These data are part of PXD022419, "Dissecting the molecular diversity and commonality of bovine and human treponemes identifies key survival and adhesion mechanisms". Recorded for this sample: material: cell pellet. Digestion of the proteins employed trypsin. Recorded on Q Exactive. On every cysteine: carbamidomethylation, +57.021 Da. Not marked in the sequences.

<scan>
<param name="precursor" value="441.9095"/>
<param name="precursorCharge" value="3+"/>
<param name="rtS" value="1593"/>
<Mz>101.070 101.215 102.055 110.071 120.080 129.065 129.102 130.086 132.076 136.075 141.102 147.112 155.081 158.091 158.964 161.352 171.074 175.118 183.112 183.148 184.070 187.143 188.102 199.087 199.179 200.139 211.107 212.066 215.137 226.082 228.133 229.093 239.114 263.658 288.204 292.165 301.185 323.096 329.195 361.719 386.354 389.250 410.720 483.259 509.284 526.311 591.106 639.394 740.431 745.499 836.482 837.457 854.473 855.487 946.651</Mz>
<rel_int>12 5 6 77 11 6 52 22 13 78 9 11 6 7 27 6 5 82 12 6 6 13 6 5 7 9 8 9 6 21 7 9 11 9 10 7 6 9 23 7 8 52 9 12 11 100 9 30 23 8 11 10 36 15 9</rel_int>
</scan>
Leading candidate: INNQNTLHTIR - near certain
PTMs: none | Theoretical neutral mass: 1322.7055 Da | Intensity explained: 56% | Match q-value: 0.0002 | Source protein: DUF4097 domain-containing protein (HMPREF9195_00903, A0AA87NQZ9) | Residues: 286-296 | Observed mass: 1322.707 Da
Labelled peaks:
- 101.070: imm(Q)
- 110.071: imm(H)
- 158.091: y1-NH3
- 175.118: y1
- 187.143: int. TL-CO
- 200.139: a2
- 211.107: b2-NH3
- 215.137: int. TL
- 228.133: b2
- 229.093: int. NN
- 239.114: int. HT
- 263.658: y4^2
- 288.204: y2
- 361.719: y6-H2O^2
- 389.250: y3
- 483.259: y8-NH3^2
- 509.284: y4-NH3
- 526.311: y4
- 639.394: y5
- 740.431: y6
- 836.482: y7-H2O
- 837.457: y7-NH3
- 854.473: y7